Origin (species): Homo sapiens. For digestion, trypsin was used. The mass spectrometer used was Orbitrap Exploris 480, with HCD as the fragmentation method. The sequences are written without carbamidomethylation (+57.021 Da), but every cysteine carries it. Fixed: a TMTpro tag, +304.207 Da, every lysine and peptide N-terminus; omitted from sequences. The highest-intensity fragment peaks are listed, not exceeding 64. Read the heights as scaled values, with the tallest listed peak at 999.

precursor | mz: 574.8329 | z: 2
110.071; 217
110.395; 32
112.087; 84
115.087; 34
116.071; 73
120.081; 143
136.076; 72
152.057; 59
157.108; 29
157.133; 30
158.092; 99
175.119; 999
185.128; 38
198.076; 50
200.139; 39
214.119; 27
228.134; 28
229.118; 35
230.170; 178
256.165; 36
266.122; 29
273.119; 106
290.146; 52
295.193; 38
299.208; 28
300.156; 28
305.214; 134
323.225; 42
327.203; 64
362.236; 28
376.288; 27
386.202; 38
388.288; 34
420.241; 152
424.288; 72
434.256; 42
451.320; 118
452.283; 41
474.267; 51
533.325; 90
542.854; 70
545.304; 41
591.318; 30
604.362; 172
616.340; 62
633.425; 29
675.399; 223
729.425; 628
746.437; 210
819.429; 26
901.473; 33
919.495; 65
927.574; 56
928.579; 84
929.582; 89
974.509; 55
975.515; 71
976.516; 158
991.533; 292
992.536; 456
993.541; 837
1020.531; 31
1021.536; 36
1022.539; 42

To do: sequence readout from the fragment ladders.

For the precursor at m/z 574.8329 in charge state 2+, the neutral mass is 1147.651 Da.

y series from the C-terminal end, starting value H2O + H+ (19.018):
y1 175.119: +156.101 = R
y2 290.146: +115.027 = D
y4 474.267: +184.121 = perhaps A + L/I (order unknown)
y5 545.304: +71.037 = A
y6 616.340: +71.036 = A
y7 729.425: +113.085 = L/I
MH+ exceeds the last y ion by 419.23, corresponding to D with the terminal +304.21

b-ion ladder, read starting at the N-terminus, from a single proton (1.007):
b1 420.241: +419.234 = D with the terminal +304.21
b2 533.325: +113.084 = L/I
b3 604.362: +71.037 = A
b4 675.399: +71.037 = A
b5 746.437: +71.038 = A
MH+ less water exceeds the last b ion by 384.21, corresponding to a stretch of undetermined residues

b 746.437 plus y 290.146 differs from the neutral mass plus two protons by 113.08 = L/I

The peptide comes out as DLAAAIDR, calculated mass 1147.652 Da. Note that the steps do not separate L from I.

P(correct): 0.99
Peaks accounted for: immonium R-NH3 at 112.087 | y1-H2O at 157.108 | int(LA-CO) at 157.133 | y1-NH3 at 158.092 | y1 at 175.119 | int(LA) at 185.128 | int(AAA) at 214.119 | int(ID) at 229.118 | int(LAA) at 256.165 | y2-NH3 at 273.119 | y2 at 290.146 | int(AID) at 300.156 | cleaved tag at 305.214 | int(LAAA) at 327.203 | y3-NH3 at 386.202 | b1 at 420.241 | y4 at 474.267 | b2 at 533.325 | y5 at 545.304 | b3 at 604.362 | y6 at 616.340 | b4 at 675.399 | y7 at 729.425 | b5 at 746.437